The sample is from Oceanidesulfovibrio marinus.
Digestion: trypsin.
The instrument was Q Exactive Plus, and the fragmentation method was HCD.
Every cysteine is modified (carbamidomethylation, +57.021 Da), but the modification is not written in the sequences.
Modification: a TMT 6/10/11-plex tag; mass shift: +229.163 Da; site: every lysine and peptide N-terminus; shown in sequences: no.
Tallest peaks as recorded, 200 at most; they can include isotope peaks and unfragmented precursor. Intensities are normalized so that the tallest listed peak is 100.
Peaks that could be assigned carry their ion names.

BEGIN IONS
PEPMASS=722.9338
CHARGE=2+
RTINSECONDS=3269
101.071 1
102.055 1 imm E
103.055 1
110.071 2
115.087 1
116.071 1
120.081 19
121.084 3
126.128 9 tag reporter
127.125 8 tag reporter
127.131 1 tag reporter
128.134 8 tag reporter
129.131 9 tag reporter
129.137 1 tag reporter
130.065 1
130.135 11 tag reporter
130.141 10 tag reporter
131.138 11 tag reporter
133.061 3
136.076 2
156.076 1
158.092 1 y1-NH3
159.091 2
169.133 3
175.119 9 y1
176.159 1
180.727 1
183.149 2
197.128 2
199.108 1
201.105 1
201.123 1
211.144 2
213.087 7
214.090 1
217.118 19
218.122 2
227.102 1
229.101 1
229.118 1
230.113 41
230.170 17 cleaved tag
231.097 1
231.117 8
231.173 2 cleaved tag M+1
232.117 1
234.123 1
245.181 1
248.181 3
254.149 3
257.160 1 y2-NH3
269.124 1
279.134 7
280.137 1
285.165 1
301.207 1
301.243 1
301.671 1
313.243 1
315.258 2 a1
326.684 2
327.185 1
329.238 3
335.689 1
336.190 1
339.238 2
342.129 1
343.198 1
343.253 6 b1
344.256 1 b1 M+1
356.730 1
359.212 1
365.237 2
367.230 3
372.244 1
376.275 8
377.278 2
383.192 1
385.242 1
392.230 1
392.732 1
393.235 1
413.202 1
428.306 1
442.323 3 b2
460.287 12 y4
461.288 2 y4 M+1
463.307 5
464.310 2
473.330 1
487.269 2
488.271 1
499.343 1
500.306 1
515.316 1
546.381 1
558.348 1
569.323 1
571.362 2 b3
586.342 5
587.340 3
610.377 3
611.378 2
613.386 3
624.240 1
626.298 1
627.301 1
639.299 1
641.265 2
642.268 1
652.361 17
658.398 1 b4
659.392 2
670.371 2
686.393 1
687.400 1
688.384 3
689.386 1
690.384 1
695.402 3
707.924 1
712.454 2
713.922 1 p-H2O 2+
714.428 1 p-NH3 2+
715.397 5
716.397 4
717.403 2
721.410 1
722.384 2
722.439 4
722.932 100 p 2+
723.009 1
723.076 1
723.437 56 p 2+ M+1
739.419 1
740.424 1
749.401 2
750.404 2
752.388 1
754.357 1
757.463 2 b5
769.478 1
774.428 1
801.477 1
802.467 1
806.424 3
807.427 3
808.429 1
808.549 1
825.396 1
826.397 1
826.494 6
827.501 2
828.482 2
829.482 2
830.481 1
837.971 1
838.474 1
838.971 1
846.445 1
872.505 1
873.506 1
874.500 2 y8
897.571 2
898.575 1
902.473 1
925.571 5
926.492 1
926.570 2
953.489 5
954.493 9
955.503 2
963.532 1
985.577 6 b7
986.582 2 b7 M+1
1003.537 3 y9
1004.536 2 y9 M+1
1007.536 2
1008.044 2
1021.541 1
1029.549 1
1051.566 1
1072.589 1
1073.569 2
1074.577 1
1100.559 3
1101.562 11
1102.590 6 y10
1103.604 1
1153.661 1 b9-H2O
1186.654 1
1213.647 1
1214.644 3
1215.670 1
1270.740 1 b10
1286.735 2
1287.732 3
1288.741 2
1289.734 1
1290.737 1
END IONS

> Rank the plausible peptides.
LVESVIDSVVR
Probability: 99%
Also possible: none

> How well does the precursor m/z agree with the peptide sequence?
Computed m/z 722.9323, giving +2.1 ppm error.

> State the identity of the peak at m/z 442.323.
That peak, m/z 442.323, is b2: the first 2 residues (LV), charge 1+.

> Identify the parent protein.
HD-GYP domain-containing protein (E8L03_18360, A0ABX6NJK4), residues 130 to 140 (shared; other genes: 1).

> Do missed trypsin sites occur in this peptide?
It has none.